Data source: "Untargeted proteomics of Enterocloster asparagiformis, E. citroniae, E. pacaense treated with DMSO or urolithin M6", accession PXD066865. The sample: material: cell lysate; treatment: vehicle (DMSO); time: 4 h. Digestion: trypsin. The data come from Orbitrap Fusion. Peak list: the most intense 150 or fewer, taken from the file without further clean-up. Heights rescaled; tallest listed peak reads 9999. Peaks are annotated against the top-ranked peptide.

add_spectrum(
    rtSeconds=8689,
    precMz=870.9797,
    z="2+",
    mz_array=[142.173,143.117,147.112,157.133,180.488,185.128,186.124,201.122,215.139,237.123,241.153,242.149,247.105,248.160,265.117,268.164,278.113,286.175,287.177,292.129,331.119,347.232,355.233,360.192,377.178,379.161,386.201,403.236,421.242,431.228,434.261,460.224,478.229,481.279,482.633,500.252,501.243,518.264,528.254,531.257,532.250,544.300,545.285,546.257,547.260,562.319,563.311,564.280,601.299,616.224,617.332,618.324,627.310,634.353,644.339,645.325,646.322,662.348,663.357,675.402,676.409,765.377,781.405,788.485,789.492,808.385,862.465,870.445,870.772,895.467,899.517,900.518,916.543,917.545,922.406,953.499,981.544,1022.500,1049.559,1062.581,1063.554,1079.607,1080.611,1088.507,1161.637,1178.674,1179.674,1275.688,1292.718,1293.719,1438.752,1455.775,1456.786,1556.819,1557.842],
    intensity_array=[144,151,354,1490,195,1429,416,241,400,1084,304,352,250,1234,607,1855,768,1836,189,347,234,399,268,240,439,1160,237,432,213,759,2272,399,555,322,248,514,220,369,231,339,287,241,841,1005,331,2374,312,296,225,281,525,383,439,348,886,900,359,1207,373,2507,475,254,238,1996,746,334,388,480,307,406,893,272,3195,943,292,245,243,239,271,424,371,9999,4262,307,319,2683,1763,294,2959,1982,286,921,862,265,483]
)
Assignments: 147.112: y1 | 248.160: y2 | 347.232: y3 | 434.261: y4 | 562.319: y5 | 675.402: y6 | 788.485: y7 | 916.543: y8 | 1079.607: y9 | 1178.674: y10 | 1292.718: y11 | 1455.775: y12 | 1556.819: y13 | 185.128: b2 | 286.175: b3 | 662.348: b6 | 545.285: y5-NH3 | 899.517: y8-NH3 | 1062.581: y9-NH3 | 1275.688: y11-NH3 | 1438.752: y12-NH3 | 268.164: b3-H2O | 431.228: b4-H2O | 546.257: b5-NH3 | 644.339: b6-H2O | 645.325: b6-NH3 | 808.385: b7-NH3 | 1161.637: b10-H2O | 157.133: a2 | 634.353: a6 | 862.465: prec-NH3^2 | 201.122: int(VT) | 215.139: int(LT) | 237.123: int(TY-CO) | 242.149: int(QL) | 247.105: int(TY-H2O) | 265.117: int(TY) | 278.113: int(YN) | 292.129: int(YQ) | 355.233: int(QLL) | 377.178: int(YNV) | 379.161: int(TYN) | 478.229: int(TYNV) | 287.177: b3 M+1 | 547.260: b5-NH3 M+1 | 663.357: b6 M+1 | 676.409: y6 M+1 | 789.492: y7 M+1 | 900.518: y8-NH3 M+1 | 917.545: y8 M+1 | 1080.611: y9 M+1 | 1179.674: y10 M+1 | 1293.719: y11 M+1 | 1456.786: y12 M+1
Ranking:
* ALTYNVYQLLQSVTK (0.99)
Modifications: none; Theoretical neutral mass: 1739.9458 Da; Mass error: -0.5 ppm; Explained intensity: 84%; Cleavages seen: 13 of 14; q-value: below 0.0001; From protein: Glycosyl hydrolase family 65 central catalytic domain protein (CLOSTASPAR_01595, C0CX74); Species: [Clostridium] asparagiforme